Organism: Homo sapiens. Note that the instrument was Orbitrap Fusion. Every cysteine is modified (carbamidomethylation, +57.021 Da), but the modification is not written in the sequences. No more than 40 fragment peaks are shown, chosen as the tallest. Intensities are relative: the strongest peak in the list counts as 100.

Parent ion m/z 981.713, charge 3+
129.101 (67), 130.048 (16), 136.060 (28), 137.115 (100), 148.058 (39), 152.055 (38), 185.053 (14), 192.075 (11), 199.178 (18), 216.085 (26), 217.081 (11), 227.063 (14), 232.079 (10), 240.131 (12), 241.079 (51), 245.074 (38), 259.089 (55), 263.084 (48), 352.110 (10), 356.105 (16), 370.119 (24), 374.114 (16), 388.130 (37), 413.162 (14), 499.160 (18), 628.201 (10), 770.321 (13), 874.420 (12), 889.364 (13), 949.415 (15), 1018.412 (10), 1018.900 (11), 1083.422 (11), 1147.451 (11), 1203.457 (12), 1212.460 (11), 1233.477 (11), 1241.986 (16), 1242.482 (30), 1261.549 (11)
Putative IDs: no reliable match
Measured neutral mass: 2942.117 Da